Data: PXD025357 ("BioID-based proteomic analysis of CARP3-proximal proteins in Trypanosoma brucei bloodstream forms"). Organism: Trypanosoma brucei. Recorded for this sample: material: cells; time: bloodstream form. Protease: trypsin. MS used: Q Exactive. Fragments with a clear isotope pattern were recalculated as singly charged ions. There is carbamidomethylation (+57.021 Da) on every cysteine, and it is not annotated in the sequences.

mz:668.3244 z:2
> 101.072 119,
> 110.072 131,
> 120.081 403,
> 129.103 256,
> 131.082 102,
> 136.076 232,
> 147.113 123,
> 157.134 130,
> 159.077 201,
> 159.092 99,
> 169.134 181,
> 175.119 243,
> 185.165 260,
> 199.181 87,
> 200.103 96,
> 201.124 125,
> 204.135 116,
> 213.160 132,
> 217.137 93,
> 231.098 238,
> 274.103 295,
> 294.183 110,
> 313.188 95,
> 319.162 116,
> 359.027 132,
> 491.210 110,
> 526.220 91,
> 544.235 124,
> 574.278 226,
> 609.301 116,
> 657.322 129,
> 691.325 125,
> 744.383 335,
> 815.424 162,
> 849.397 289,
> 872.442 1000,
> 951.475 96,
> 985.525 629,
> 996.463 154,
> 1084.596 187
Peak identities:
ion	m/z
y1 +K	147.113
y2 +G	204.135
y3 +N[+0.9840]	319.162
y5 +GD	491.210
y7 +SL	691.325
y9 +GT	849.397
y10 +F	996.463
y1-H2O	129.103
immonium F	120.081
Candidates, best first: {"EPLFGTSLGDN[+0.9840]GK": "99%"}
Mods: deamidation on N11 | Formula: C58H90N14O22 | Error: -0.9 ppm | Backbone bonds with an ion: 7 of 12 | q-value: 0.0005 | Measured neutral mass: 1334.634 Da